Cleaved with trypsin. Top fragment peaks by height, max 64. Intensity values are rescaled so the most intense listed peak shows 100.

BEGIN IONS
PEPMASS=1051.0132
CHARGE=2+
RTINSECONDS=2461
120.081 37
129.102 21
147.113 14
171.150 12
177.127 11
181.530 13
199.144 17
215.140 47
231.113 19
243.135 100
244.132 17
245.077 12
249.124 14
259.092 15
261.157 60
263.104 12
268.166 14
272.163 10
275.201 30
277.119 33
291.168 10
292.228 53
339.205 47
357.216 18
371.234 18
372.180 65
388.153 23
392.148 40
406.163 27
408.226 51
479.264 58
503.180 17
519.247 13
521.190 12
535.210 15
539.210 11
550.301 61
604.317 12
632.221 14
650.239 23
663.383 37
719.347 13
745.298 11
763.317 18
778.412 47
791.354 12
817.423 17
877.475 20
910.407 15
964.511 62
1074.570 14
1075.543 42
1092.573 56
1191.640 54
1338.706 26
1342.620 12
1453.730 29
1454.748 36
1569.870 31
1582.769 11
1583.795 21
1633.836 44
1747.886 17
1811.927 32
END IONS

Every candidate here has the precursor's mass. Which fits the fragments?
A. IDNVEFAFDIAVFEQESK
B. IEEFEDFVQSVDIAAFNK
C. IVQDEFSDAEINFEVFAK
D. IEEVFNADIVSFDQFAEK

The answer is B. The b and y ion matches total 1 for A, 18 for B, 1 for C and 3 for D.

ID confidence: 99%
Peak identities: y1 147.113 | y2 261.157 | y3 408.226 | y4 479.264 | y5 550.301 | y6 663.383 | y7 778.412 | y8 877.475 | y9 964.511 | y10 1092.573 | y11 1191.640 | y12 1338.706 | y13 1453.730 | y14 1582.769 | b2 243.135 | b3 372.180 | b4 519.247 | b6 763.317 | y1-H2O 129.102 | y2-NH3 244.132 | y10-H2O 1074.570 | y10-NH3 1075.543 | b6-H2O 745.298 | a2 215.140 | internal-ED 245.077 | internal-EF-CO 249.124 | internal-EE 259.092 | internal-DF 263.104 | internal-EF 277.119 | internal-EEF-H2O 388.153 | internal-FED 392.148 | internal-EEF 406.163 | internal-EFED 521.190 | immonium F 120.081